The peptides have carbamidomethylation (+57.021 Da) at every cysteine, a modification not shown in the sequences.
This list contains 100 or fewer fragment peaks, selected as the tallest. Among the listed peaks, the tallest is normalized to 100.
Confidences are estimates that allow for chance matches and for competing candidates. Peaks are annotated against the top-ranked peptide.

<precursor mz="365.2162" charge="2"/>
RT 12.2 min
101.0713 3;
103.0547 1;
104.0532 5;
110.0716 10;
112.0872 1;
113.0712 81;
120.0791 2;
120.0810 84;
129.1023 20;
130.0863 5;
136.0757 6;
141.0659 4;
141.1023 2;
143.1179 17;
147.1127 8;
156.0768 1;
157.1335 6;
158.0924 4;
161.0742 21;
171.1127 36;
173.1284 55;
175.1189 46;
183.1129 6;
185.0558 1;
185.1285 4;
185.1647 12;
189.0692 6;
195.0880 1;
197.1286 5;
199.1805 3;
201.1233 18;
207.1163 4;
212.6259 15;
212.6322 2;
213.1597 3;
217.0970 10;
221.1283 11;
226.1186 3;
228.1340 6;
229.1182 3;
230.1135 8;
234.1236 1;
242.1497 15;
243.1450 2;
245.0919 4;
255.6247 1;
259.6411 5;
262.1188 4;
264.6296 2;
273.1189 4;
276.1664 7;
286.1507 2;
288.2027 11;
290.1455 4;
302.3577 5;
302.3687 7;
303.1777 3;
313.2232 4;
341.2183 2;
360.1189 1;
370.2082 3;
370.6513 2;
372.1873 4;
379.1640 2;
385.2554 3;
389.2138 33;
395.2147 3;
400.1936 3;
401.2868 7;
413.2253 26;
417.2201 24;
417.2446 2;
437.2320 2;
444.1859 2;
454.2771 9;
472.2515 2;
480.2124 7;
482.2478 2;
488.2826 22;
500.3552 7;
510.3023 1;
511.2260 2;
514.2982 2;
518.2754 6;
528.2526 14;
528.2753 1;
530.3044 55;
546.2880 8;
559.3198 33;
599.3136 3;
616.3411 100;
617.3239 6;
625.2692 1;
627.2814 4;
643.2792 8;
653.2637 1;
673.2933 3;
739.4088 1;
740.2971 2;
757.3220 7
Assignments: 175.12 -> y1 +R | 290.15 -> y2 +D | 389.21 -> y3 +V | 488.28 -> y4 +V | 559.32 -> y5 +A | 616.34 -> y6 +G | 171.11 -> b2 +LG | 242.15 -> b3 +A | 341.22 -> b4 +V | 158.09 -> y1-NH3 | 273.12 -> y2-NH3 | 372.19 -> y3-NH3 | 599.31 -> y6-NH3 | 143.12 -> a2 | 313.22 -> a4 | 228.13 -> internal GAV | 112.09 -> immonium R-NH3
Peptide: LGAVVDR
Estimated probability: 0.99
Mods: none
Chemical formula: C31H56N10O10
Share of listed intensity explained: 32%
Protein: Succinate--CoA ligase [ADP-forming] subunit beta (sucC, Q5X7K6)
Location: 110-116
Protein's organism: Legionella pneumophila

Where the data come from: The sample derives from Legionella pneumophila. The protease here was trypsin. Fragmentation was carried out by HCD, with Q Exactive as the instrument.